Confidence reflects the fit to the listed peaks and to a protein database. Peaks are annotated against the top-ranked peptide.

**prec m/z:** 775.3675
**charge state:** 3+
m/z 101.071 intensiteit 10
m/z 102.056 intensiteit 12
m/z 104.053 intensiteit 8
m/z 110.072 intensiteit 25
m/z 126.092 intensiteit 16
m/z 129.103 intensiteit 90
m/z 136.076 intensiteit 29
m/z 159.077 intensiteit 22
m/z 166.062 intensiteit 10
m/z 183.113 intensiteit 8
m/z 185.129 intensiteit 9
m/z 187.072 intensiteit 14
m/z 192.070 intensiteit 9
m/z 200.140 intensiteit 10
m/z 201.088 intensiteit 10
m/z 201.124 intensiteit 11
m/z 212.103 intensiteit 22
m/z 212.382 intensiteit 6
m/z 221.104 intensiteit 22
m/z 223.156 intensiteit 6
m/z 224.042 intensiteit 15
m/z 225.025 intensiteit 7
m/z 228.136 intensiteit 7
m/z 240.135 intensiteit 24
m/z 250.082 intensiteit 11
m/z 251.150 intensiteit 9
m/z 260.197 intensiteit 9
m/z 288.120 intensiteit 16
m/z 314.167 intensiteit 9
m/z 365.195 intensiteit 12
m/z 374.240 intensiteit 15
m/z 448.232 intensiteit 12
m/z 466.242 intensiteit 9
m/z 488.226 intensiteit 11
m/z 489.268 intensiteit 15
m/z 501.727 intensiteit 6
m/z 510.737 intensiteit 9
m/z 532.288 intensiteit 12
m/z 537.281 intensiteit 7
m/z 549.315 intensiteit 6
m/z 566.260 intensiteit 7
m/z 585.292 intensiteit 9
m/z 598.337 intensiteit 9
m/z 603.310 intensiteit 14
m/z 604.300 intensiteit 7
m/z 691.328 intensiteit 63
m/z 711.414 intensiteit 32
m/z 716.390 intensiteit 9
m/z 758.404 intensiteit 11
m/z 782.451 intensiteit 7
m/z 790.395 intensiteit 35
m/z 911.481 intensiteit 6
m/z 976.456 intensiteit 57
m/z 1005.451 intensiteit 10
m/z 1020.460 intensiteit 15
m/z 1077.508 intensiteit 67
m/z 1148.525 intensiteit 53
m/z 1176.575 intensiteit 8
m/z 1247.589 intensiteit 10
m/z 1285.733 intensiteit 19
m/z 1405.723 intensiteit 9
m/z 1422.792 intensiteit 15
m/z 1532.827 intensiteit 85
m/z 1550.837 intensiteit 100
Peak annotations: 260.197: y2, 374.240: y3, 489.268: y4, 604.300: y5, 691.328: y6, 790.395: y7, 976.456: y9, 1077.508: y10, 1176.575: y11, 1020.460: b8, 510.737: b8(2+), 1148.525: b9, 1247.589: b10, 129.103: y1-H2O, 501.727: b8-H2O(2+), 288.120: int. TGE, 101.071: Imm-Q, 102.056: Imm-E, 104.053: Imm-M, 136.076: Imm-Y
Proposed sequence: KYKPN[-17.0265]MTC[+71.0371]QVTGEVSDDNLK 0.35
Neutral mass: 2323.081 Da

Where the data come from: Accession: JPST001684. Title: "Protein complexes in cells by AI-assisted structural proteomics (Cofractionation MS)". organism=Bacillus subtilis subsp. subtilis str. 168. Experimental condition: strain: 168. Digestion protease: trypsin. The instrument was Q Exactive.